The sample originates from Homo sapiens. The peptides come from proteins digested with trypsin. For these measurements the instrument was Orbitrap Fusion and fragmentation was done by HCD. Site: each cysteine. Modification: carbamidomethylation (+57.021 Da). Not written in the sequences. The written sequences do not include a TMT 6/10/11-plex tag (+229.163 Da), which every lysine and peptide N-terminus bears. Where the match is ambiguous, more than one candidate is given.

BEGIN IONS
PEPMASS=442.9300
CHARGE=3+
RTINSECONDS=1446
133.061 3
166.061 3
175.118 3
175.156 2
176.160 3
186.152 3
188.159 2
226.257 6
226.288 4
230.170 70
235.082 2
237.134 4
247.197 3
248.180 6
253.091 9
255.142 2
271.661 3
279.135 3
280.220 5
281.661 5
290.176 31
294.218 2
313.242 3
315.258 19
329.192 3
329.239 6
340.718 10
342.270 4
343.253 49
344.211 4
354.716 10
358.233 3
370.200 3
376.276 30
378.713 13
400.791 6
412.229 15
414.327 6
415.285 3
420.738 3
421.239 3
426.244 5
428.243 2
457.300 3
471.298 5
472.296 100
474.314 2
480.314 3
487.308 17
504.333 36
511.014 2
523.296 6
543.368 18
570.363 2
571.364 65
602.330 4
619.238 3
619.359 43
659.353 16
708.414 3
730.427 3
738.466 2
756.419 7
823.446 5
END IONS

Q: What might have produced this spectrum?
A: IEVHDQK (prob. 99%)

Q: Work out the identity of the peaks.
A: {"b(2)": 472.296, "cleaved tag": 230.170, "b(3)": 571.364, "b(1)": 343.253, "y(3)": 619.359, "y(2)": 504.333, "y(1)": 376.276, "a(1)": 315.258, "a(3)": 543.368, "y(2)-NH3": 487.308, "b(5)^2": 412.229, "y(4)^2": 378.713, "b(4)^2": 354.716, "internal-HD": 253.091, "y(4)": 756.419, "b(5)": 823.446, "internal-VH": 237.134, "y(3)-NH3": 602.330, "y(4)-NH3^2": 370.200, "y(5)^2": 428.243}

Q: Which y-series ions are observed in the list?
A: y1, y2, y3, y4 and y5.

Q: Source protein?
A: Adenylate cyclase type 3 (ADCY3, O60266), residues 872 to 878.